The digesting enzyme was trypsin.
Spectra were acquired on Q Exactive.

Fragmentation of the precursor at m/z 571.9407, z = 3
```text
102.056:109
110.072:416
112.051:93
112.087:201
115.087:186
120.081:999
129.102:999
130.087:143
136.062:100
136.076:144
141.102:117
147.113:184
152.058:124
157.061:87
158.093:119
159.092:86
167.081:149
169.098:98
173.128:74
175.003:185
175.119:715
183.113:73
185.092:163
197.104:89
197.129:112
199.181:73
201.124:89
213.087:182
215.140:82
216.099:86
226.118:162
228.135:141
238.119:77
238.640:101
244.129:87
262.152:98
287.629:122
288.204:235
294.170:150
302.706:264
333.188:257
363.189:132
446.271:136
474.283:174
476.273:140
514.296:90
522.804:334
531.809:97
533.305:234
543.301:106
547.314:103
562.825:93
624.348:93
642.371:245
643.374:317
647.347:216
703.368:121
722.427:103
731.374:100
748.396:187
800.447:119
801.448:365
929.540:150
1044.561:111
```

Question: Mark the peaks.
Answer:
y1 175.119
y2 262.152
y3 333.188
y4 446.271
y5 533.305
y6 647.347
y7 748.396
b2 294.170
b4^2 287.629
y1-NH3 158.093
y7-NH3 731.374
b3-H3PO4 363.189
b4-H3PO4 476.273
b4-H3PO4^2 238.640
b5-H3PO4 547.314
Imm-H 110.072
Imm-R-NH3 112.087
Imm-F 120.081

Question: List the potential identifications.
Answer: RHS(+79.97)LASSFTNSIASR, probability 99%

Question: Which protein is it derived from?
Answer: Inositol hexakisphosphate and diphosphoinositol-pentakisphosphate kinase (NCU07010, V5IPD8), residues 92 to 106.

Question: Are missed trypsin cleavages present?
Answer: 1 missed: after R1.

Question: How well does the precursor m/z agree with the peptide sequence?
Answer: The calculated m/z equals 571.9405; accordingly, the error equals +0.4 ppm.

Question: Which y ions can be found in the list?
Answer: y1, y2, y3, y4, y5, y6 and y7.